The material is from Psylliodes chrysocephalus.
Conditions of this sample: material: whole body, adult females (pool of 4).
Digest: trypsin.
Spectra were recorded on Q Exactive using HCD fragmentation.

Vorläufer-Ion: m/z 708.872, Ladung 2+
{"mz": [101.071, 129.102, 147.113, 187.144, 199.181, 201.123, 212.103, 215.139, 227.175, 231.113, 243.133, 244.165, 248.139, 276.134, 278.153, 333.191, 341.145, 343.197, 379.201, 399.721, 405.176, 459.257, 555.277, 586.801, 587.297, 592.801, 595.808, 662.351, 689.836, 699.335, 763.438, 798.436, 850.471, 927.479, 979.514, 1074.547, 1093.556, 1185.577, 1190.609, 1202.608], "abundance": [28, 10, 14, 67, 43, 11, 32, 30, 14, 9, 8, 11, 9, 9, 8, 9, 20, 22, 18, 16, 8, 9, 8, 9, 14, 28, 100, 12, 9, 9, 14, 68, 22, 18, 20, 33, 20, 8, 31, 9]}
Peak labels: 147.113 = y1 +K | 244.165 = y2 +P | 459.257 = y4 +NT | 798.436 = y7 +PLE | 399.721 = y7++ | 927.479 = y8 +E | 1074.547 = y9 +F | 1202.608 = y10 +Q | 215.139 = b2 +TL | 343.197 = b3 +Q | 129.102 = y1-H2O | 1185.577 = y10-NH3 | 592.801 = y10-H2O++ | 699.335 = b6-NH3 | 187.144 = a2 | 243.133 = internal-LE | 248.139 = internal-QF-CO | 276.134 = internal-QF | 405.176 = internal-QFE | 555.277 = internal-PLENT | 101.071 = Imm-Q
Candidate: TLQFEPLENTPK, high, 99%
Calculated mass: 1415.7296 Da
Explained intensity: 51%
Bonds covered: 7 of 11
Taxon: Psylliodes chrysocephalus
Observed mass: 1415.729 Da
Order not fixed by the main ion series: T1-L2, P6-E8, N9-T10
Further peaks fit a co-eluting peptide: IIPNESGTLITMK (2+), giving 227.175 = b2 | 278.153 = y2 | 379.201 = y3 | 763.438 = y7 | 850.471 = y8 | 979.514 = y9 | 1093.556 = y10 | 1190.609 = y11